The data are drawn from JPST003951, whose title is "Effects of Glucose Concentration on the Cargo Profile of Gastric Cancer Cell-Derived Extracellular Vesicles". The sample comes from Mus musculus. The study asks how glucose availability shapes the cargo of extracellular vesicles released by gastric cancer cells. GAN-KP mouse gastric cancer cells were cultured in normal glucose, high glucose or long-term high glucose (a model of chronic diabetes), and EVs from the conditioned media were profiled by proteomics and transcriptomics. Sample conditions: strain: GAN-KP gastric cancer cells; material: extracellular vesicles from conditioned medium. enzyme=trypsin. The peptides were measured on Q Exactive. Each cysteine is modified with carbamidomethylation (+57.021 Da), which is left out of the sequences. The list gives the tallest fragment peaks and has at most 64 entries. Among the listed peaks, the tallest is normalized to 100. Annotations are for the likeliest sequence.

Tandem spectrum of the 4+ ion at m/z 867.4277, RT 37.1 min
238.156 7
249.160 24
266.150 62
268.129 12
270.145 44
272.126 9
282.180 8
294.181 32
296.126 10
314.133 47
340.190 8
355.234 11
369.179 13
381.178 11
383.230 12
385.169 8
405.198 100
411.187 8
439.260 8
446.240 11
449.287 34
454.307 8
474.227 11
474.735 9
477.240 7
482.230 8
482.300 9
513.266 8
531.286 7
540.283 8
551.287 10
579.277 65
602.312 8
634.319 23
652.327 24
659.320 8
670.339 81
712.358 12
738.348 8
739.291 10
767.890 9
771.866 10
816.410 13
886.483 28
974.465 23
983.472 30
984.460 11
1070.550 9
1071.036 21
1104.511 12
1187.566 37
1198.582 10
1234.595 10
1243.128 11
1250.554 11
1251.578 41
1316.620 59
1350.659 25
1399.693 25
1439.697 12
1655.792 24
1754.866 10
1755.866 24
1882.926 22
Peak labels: y(4) (405.20) | y(7) (670.34) | y(10) (983.47) | b(4) (449.29) | b(8) (886.48) | b(11) (1187.57) | b(12) (1316.62) | b(14)++ (771.87) | b(15) (1655.79) | b(16) (1754.87) | b(17) (1882.93) | b(19)++ (1070.55) | y(7)-H2O (652.33) | b(22)-NH3++ (1198.58) | internal-PPA (266.15) | internal-TAP (270.15) | internal-PTD-H2O (296.13) | internal-PTD (314.13) | internal-PEL (340.19) | internal-DPPA (381.18) | internal-PTDP (411.19) | internal-PELV (439.26) | internal-PPAPTS (551.29) | internal-PTDPPA (579.28)
Best hit: VLVHPPQDGEDEPELVQKETATAPTDPPAPTST - 0.90
Precursor error: +0.9 ppm
Intensity explained: 58%
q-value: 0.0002
Protein: ATP-dependent Clp protease proteolytic subunit, mitochondrial (Clpp, O88696)
Residues: 240-272
Protein's organism: Mus musculus
Observed mass: 3465.682 Da